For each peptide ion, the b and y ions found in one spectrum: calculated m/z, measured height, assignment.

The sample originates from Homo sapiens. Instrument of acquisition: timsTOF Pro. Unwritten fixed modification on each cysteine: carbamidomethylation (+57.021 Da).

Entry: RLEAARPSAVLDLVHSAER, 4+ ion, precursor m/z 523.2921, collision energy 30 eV
349.683=81 [y6++],
462.231=49 [y4+],
463.738=30 [y8++],
470.272=14 [b4+],
526.304=79 [b10++],
541.309=41 [b5+],
582.846=76 [b11++],
599.290=81 [y5+],
640.359=100 [b12++],
696.902=47 [b13++],
697.410=73 [b6+],
746.436=54 [b14++]

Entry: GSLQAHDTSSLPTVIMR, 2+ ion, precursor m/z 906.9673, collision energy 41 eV
258.145=23 [b3+],
457.241=39 [b5+],
594.299=31 [b6+],
709.326=11 [b7+],
716.412=100 [y6+],
810.374=34 [b8+],
984.438=35 [b10+],
1104.608=24 [y10+],
1219.635=46 [y11+]

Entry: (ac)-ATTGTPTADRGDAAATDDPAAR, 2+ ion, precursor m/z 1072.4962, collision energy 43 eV
317.193=6 [y3+],
414.246=100 [y4+],
474.219=14 [b5+],
529.273=21 [y5+],
644.300=10 [y6+],
958.459=26 [y10+],
1014.485=5 [b10+],
1071.507=10 [b11+],
1073.486=47 [y11+],
1130.507=26 [y12+],
1186.533=17 [b12+]

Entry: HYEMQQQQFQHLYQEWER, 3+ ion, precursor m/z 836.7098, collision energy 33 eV
301.130=31 [b2+],
430.172=27 [b3+],
473.198=56 [b7++],
490.241=63 [y3+],
580.778=27 [y8++],
610.761=33 [b9++],
619.283=51 [y4+],
674.791=95 [b10++],
689.271=25 [b5+],
743.320=56 [b11++],
747.342=79 [y5+],
799.862=12 [b12++],
817.330=38 [b6+],
910.405=64 [y6+],
910.429=100 [y13++],
974.458=48 [y14++],
1009.944=71 [b15++],
1023.489=29 [y7+],
1073.447=14 [b8+],
1104.500=85 [y16++],
1160.548=15 [y8+],
1167.505=33 [b17++],
1186.032=79 [y17++],
1220.515=26 [b9+],
1348.574=13 [b10+]

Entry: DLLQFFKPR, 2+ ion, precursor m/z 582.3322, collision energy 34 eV
229.118=20 [b2+],
272.172=28 [y2+],
342.202=12 [b3+],
400.267=16 [y3+],
470.261=8 [b4+],
547.335=58 [y4+],
617.329=11 [b5+],
694.404=100 [y5+],
822.462=88 [y6+],
935.546=17 [y7+],
989.545=7 [b8+]

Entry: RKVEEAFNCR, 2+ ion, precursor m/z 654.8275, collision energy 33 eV
384.272=34 [b3+],
513.314=30 [b4+],
642.357=28 [b5+],
667.298=100 [y5+],
713.394=25 [b6+],
796.341=60 [y6+],
860.462=11 [b7+],
925.383=11 [y7+],
1134.536=26 [b9+],
1152.547=40 [y9+]

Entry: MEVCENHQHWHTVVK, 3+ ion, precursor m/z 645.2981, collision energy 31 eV
246.181=74 [y2+],
261.090=87 [b2+],
360.159=63 [b3+],
446.297=38 [y4+],
583.229=100 [b9++],
583.356=69 [y5+],
643.331=48 [y10++],
649.232=40 [b5+],
707.852=54 [y11++],
769.436=27 [y6+],
787.868=56 [y12++],
795.322=54 [b12++],
837.402=80 [y13++],
844.856=40 [b13++],
900.334=50 [b7+],
901.923=89 [y14++],
906.494=57 [y7+],
1028.392=79 [b8+],
1171.612=49 [y9+]

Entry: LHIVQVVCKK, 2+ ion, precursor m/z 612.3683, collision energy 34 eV
251.150=76 [b2+],
275.208=20 [y2+],
364.234=79 [b3+],
435.238=59 [y3+],
463.303=25 [b4+],
534.307=48 [y4+],
591.361=25 [b5+],
633.375=33 [y5+],
690.430=17 [b6+],
761.434=33 [y6+],
789.498=35 [b7+],
860.502=100 [y7+],
949.529=8 [b8+],
973.586=39 [y8+],
1077.624=4 [b9+],
1110.645=8 [y9+]

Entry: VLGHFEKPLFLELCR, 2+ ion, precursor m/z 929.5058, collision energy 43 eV
335.150=73 [y2+],
407.240=68 [b4+],
448.234=61 [y3+],
554.309=73 [b5+],
577.276=97 [y4+],
683.351=83 [b6+],
690.360=15 [y5+],
811.446=90 [b7+],
908.499=42 [b8+],
1047.566=100 [y8+],
1175.661=35 [y9+],
1451.771=65 [y11+]

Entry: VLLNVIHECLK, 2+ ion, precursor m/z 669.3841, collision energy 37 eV
213.160=37 [b2+],
326.244=44 [b3+],
420.228=27 [y3+],
440.287=24 [b4+],
539.355=21 [b5+],
549.270=84 [y4+],
686.329=100 [y5+],
799.413=38 [y6+],
898.482=22 [y7+],
1012.524=45 [y8+],
1078.571=9 [b9+],
1125.609=38 [y9+]

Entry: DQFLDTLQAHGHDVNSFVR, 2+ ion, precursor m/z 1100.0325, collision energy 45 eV
391.161=78 [b3+],
504.245=38 [b4+],
622.331=54 [y5+],
721.399=31 [y6+],
833.404=54 [b7+],
836.426=62 [y7+],
1030.506=31 [y9+],
1032.500=18 [b9+],
1167.565=34 [y10+],
1169.559=59 [b10+],
1366.661=100 [y12+]

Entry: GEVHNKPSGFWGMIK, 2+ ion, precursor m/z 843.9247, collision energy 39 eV
423.199=100 [b4+],
448.259=66 [y4+],
537.242=75 [b5+],
634.338=53 [y5+],
665.337=32 [b6+],
838.428=51 [y7+],
1022.513=78 [y9+],
1150.608=18 [y10+],
1239.591=14 [b11+]